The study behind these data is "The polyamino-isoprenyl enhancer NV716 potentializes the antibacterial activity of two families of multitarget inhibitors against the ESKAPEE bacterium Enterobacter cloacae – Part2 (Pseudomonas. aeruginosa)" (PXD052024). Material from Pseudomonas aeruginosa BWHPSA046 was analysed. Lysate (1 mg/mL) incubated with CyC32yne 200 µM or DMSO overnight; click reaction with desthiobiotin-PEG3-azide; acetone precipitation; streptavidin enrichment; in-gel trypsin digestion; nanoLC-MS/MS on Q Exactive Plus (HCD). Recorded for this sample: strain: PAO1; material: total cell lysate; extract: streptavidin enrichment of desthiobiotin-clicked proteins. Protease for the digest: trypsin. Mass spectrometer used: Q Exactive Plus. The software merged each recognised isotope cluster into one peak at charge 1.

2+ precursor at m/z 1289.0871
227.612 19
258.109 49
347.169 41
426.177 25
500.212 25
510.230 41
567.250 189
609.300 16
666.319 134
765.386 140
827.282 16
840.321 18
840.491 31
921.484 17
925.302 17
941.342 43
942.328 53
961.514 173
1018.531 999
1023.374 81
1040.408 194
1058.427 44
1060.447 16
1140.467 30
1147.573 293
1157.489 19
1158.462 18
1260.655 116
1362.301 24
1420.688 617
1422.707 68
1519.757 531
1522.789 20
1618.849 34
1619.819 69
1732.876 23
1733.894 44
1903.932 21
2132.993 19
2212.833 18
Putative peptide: EQWDDGNNVVC[+57.0215]LEPGVVVGYD[+57.0215]R
Reliability: 75%
Also possible: none close
Measured neutral mass: 2576.160 Da
Ion assignments:
b(2)	258.11
y(2)	347.17
b(3)-H2O	426.18
y(3)	510.23
y(4)	567.25
y(5)	666.32
y(6)	765.39
b(7)-H2O	827.28
y(8)	921.48
b(8)-H2O	941.34
b(8)-NH3	942.33
y(9)	1018.53
b(9)-H2O	1040.41
b(9)	1058.43
b(10)-NH3	1140.47
y(10)	1147.57
b(10)	1157.49
y(11)	1260.66
y(12)	1420.69
y(13)	1519.76
y(14)	1618.85
y(15)	1732.88
y(15) isotope	1733.89
y(17)	1903.93